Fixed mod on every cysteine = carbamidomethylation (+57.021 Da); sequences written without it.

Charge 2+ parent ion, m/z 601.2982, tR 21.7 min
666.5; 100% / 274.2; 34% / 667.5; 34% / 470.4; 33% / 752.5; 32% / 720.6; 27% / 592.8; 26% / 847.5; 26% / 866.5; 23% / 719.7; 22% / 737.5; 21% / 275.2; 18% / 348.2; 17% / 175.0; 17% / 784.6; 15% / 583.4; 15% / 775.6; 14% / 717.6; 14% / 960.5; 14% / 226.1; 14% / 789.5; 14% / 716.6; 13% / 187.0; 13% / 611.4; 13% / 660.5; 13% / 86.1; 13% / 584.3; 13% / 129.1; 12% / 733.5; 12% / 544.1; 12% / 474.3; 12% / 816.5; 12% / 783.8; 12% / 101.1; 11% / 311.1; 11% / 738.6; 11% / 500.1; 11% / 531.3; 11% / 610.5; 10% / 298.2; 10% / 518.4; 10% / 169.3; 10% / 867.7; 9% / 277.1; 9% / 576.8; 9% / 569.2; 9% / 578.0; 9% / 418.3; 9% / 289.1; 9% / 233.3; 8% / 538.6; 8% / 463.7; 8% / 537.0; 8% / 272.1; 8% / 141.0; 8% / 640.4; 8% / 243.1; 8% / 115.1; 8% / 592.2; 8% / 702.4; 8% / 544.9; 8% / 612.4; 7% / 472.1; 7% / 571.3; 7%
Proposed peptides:
1) TSM(ox)EAPVPTPR: 0.99
PTMs: oxidation on M3 | Monoisotopic mass: 1200.5809 Da | Error: +0.8 ppm | Intensity explained: 28% | Bonds covered: 6 of 10
Marked peaks: 175.0 = y1, 272.1 = y2, 470.4 = y4, 592.2 = precursor-18(2+), 666.5 = y6, 667.5 = y6 iso1, 737.5 = y7, 738.6 = y7 iso1, 866.5 = y8, 867.7 = y8 iso1

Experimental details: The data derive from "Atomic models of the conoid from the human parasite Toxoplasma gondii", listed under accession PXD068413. Biological source: Toxoplasma gondii. Cryo-EM structures of the Toxoplasma gondii conoid complexes were determined and conoid proteins identified. Proteomics of isolated conoid preparations (gel-separated, pooled sections) supported protein identification; a single run is deposited. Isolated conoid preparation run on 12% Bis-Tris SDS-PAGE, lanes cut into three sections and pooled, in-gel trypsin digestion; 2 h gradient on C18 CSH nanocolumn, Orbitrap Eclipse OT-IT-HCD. The digesting enzyme was trypsin. Acquisition instrument: Orbitrap Eclipse. Expect fragment mass errors of up to 0.5 m/z.